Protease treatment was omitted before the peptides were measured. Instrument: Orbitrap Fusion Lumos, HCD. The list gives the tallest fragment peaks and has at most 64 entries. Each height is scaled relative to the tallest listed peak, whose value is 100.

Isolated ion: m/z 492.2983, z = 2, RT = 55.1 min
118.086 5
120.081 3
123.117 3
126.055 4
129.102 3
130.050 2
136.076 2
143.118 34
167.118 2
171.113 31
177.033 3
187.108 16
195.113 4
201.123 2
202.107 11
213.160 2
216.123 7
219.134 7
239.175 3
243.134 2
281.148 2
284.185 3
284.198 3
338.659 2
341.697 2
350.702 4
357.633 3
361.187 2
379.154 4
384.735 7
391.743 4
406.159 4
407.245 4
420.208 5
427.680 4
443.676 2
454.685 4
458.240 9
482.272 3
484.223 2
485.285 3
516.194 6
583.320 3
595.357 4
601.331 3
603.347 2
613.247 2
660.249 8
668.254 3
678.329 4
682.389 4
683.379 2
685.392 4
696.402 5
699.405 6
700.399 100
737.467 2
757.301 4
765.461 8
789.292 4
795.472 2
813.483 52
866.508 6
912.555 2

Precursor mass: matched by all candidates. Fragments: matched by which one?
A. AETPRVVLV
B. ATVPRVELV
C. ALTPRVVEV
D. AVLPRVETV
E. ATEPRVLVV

It is D, AVLPRVETV. Count the b and y ions that match: 3 for A, 3 for B, 4 for C, 12 for D and 3 for E.

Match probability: 99%
Peak labels: 118.086 = y1, 143.118 = a2, 171.113 = b2, 201.123 = y2-H2O, 213.160 = VL internal, 219.134 = y2, 284.198 = b3, 341.697 = y6-H2O^2+, 350.702 = y6^2+, 407.245 = y7^2+, 482.272 = PRVE internal, 583.320 = PRVET internal, 603.347 = y5, 682.389 = y6-H2O, 683.379 = y6-NH3, 700.399 = y6, 737.467 = a7, 765.461 = b7, 795.472 = y7-H2O, 813.483 = y7, 866.508 = b8, 912.555 = y8